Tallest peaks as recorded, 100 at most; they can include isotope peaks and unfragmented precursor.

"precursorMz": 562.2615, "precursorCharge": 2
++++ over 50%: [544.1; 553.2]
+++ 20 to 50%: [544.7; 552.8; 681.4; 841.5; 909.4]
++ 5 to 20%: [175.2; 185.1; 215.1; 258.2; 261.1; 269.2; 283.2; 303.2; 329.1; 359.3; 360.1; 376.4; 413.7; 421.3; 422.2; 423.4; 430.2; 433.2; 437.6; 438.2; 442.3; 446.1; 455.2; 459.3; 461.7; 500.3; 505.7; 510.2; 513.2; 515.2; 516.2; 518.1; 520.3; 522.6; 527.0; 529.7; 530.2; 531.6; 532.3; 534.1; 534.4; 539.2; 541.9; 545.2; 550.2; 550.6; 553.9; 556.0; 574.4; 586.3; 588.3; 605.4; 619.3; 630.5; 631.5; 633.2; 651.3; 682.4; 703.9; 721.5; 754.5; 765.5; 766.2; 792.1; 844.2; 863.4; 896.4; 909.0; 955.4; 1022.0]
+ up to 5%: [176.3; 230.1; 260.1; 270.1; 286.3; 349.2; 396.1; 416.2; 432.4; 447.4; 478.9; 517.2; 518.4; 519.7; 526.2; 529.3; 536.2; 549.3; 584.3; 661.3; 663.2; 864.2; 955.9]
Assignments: 261.1 [y2+ +NK], 534.1 [y4+ +SW], 605.4 [y5+ +A], 909.4 [y8+ +GSC[Carbamidomethyl]], 455.2 [y8++], 505.7 [y9++ +T], 215.1 [b2+ +LT], 359.3 [b4+ +GS], 863.4 [b8+], 430.2 [y3-NH3+], 516.2 [y4-H2O+], 553.2 [precursor-H2O++], 864.2 [b8+ isotope]
Peptide call: LTGSC[Carbamidomethyl]ASWNK
Estimated confidence: 99%
Elemental formula: C47H74N14O16S
Calculated mass: 1122.5128 Da
Mass error: -3.9 ppm
Intensity explained: 24%
Backbone bonds with an ion: 6 of 9
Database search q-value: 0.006
Protein: CSD domain-containing protein (AB1Y20_005098, A0AB34J390)
Position in protein: 53-62
Residues whose order the peaks leave open: G3-S4, S7-W8, N9-K10

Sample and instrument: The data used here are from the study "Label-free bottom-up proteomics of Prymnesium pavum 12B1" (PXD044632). The biological source of the sample is Prymnesium parvum. Experimental condition: strain: 12B1; material: lyophilized cell pellet; extract: tryptic peptides (urea/SDS lysate). Digestion of the proteins employed trypsin. Data were collected with CID fragmentation on Orbitrap Fusion. Fragment tolerance: 0.5 m/z.